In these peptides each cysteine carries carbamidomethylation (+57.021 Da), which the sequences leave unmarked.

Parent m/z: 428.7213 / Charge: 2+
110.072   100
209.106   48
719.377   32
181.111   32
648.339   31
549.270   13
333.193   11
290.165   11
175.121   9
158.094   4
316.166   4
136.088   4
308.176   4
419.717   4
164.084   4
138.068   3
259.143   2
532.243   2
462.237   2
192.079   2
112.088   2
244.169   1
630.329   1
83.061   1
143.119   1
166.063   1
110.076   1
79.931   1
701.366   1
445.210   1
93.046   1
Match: HAVSEGTR (99%)
Molecular formula: C34H57N13O13
Monoisotopic mass: 855.4199 Da
Intensity explained: 94%
Bonds covered: 6 of 7
Observed mass: 855.428 Da
Order not fixed by the main ion series: G6-T7
Interpreted peaks: 175.12 y1, 333.19 y3, 462.24 y4, 549.27 y5, 648.34 y6, 719.38 y7, 209.11 b2, 308.18 b3, 158.09 y1-NH3, 259.14 y2-NH3, 316.17 y3-NH3, 445.21 y4-NH3, 532.24 y5-NH3, 630.33 y6-H2O, 701.37 y7-H2O, 290.17 b3-H2O, 181.11 a2, 419.72 parent-H2O²⁺, 110.07 imm. H, 112.09 imm. R-NH3

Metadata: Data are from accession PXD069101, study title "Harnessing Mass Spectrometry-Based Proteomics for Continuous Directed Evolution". Sample species: Saccharomyces cerevisiae. Conditions of this sample: method: nano C18 LC, Orbitrap Fusion DDA, label-free. The protease here was trypsin. The method of fragmentation was HCD.